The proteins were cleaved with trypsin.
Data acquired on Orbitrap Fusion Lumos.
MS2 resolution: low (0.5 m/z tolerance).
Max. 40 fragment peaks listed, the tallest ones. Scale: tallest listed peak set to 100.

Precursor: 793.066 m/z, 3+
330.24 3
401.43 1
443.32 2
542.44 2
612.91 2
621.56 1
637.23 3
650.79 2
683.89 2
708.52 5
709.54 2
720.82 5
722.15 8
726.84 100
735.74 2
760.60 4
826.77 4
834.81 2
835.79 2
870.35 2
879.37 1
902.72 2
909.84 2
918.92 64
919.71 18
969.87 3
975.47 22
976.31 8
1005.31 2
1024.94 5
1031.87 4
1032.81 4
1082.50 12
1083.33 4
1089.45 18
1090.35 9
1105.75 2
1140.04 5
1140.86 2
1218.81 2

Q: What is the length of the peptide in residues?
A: It contains 21 residues.

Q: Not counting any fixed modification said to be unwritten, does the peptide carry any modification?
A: The answer is no.

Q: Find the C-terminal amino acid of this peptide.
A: Lysine, symbol K.

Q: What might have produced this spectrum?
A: VDDVLPAHEEIKEEESIEPAK
Probability: 99%

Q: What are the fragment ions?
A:
b(3)	330.24
y(11)++	637.23
y(19)+++	722.15
y(14)++	834.81
y(15)++	870.35
y(16)++	918.92
y(17)++	975.47
y(18)++	1024.94
y(19)++	1082.50

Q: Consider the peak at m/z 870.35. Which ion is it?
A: Ion: y(15)++. m/z: 870.35. Corresponds to the last 15 residues (AHEEIKEEESIEPAK), charge 2+.